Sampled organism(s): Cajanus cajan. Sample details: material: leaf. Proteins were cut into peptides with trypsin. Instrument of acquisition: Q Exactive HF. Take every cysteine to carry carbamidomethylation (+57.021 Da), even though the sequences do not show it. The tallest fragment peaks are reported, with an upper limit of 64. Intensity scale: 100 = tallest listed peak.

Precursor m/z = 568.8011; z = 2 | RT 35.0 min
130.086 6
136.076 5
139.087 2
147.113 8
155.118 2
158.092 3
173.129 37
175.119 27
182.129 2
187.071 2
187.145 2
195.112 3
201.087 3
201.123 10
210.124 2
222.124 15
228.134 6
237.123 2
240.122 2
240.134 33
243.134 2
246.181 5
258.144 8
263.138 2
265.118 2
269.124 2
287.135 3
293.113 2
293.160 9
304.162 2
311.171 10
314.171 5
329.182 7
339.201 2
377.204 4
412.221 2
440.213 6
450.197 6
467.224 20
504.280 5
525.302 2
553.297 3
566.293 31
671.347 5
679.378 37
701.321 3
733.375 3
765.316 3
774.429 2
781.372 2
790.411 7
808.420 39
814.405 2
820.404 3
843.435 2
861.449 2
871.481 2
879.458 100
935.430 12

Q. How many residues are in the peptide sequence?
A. Its length is 9 residues.

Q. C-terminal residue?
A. Arginine [R].

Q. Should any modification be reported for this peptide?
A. Nope.

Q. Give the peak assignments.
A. 175.119 is y1; 304.162 is y2; 467.224 is y3; 566.293 is y4; 679.378 is y5; 808.420 is y6; 879.458 is y7; 504.280 is y8^2; 258.144 is b2; 329.182 is b3; 158.092 is y1-NH3; 287.135 is y2-NH3; 450.197 is y3-NH3; 790.411 is y6-H2O; 861.449 is y7-H2O; 240.134 is b2-H2O; 311.171 is b3-H2O; 440.213 is b4-H2O; 553.297 is b5-H2O; 201.087 is internal AE; 243.134 is internal EL; 263.138 is internal VY; 265.118 is internal YE-CO; 293.113 is internal YE; 314.171 is internal AEL; 136.076 is imm(Y)

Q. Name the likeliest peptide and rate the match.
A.
1. EKAELVYER - 0.99
Probably mixed in: SIDSGGELTEK, charge 2, m/z 568.28; its peaks: 147.113 is y1; 201.123 is b2; 377.204 is y3; 733.375 is y7; 820.404 is y8; 935.430 is y9